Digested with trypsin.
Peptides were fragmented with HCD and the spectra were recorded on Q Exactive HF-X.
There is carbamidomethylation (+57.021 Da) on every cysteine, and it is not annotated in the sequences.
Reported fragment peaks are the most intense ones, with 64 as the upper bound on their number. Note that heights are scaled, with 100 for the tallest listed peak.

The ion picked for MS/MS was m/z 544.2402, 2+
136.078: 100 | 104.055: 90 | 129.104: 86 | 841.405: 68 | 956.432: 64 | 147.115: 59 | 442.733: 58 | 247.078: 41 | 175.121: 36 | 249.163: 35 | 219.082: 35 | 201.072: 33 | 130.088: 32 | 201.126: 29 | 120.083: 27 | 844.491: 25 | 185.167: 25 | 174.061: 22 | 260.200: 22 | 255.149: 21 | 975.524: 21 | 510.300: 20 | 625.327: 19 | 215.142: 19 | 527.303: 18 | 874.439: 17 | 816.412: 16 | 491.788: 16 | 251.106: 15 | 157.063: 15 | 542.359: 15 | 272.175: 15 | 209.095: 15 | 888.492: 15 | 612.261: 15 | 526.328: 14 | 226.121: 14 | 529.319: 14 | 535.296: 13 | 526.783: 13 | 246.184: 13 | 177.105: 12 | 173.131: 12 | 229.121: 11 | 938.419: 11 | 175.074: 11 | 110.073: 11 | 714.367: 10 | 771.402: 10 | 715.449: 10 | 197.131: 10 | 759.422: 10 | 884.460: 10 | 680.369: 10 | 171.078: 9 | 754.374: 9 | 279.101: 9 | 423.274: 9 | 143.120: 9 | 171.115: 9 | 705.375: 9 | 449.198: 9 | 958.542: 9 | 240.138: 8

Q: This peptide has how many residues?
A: The peptide is 9 residues long.

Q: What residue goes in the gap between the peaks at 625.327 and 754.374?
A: They sit 129.047 apart, and that matches glutamate (E) (residue mass 129.043).

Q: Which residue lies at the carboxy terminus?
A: Residue: lysine (K).

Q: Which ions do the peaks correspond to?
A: immonium M 104.06, y1-H2O 129.10, y1-NH3 130.09, immonium Y 136.08, y1 147.12, a2 219.08, b2 247.08, y2 260.20, y4 510.30, y5 625.33, y6 754.37, y7 841.41, y8-H2O 938.42, y8 956.43

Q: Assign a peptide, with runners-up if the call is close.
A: MDSEDSYLK
P(correct): 99%